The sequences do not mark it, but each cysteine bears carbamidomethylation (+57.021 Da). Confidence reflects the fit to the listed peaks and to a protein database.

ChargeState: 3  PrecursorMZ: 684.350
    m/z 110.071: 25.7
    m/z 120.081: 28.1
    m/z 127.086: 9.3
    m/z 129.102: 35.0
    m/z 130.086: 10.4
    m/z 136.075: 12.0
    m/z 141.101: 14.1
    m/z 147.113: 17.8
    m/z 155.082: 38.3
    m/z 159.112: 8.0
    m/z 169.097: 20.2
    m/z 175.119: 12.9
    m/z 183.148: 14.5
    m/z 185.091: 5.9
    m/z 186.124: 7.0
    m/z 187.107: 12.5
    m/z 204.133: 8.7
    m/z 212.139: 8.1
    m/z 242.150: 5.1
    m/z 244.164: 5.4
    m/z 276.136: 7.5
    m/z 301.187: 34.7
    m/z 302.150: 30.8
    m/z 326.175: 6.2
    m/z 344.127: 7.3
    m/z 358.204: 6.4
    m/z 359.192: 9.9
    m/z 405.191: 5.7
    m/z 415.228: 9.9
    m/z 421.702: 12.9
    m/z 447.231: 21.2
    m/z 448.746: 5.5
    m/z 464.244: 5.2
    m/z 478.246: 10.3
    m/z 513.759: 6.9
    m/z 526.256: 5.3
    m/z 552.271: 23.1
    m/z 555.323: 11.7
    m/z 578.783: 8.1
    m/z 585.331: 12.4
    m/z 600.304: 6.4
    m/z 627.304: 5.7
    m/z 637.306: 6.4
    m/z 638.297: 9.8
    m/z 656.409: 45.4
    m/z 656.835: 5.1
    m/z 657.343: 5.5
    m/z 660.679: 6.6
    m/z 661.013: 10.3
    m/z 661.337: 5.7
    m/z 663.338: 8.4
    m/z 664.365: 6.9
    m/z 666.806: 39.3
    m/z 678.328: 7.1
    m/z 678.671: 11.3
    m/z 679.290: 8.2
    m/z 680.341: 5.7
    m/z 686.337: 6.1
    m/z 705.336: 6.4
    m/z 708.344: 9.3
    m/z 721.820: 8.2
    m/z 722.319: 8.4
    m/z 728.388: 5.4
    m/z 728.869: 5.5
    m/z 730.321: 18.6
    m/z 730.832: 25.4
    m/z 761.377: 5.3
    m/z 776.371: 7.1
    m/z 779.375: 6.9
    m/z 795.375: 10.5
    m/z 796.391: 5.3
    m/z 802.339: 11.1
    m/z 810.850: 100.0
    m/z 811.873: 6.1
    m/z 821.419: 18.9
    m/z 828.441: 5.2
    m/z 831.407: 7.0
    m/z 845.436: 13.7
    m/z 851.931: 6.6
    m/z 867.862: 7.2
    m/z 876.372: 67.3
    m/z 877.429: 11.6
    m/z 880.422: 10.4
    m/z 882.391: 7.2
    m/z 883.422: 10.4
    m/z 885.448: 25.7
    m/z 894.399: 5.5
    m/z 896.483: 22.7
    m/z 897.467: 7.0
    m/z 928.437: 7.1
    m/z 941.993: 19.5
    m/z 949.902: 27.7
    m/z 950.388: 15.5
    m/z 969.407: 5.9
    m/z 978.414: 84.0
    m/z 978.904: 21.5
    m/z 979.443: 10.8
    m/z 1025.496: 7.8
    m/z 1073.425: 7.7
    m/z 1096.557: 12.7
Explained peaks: 147.113: y1, 204.133: y2, 301.187: y3, 686.337: y7, 896.483: y9, 448.746: y9++, 1096.557: y11, 276.136: b2, 705.336: b6, 421.702: b7++, 478.246: b8++, 513.759: b9++, 776.371: b14++, 129.102: y1-H2O, 130.086: y1-NH3, 186.124: y2-H2O, 187.107: y2-NH3, 212.139: b2-CH4SO, 678.671: parent-NH3+++, 110.071: H immonium, 120.081: F immonium
Peptide candidates:
  M(ox)KNPFAHLAEPLDAAQPGK	high, 99%
Elemental formula: C91H143N25O27S; Theoretical neutral mass: 2050.0306 Da; Bonds covered: 11 of 18; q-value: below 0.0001; Organism: Mus musculus; Neutral mass: 2050.028 Da; Stretches of unproven order: M1-K2, N3-A6, P11-L12, D13-A14, A15-Q16

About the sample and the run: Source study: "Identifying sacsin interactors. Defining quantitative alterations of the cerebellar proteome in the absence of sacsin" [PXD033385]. Species listed for the study: Homo sapiens and Mus musculus. Sample conditions: strain: C57BL/6; material: cerebellum; genotype: Sacs knockout; extract: whole tissue lysate (8 M urea); method: Orbitrap Exploris 480. Proteins were proteolysed with trypsin. The fragments were produced by HCD.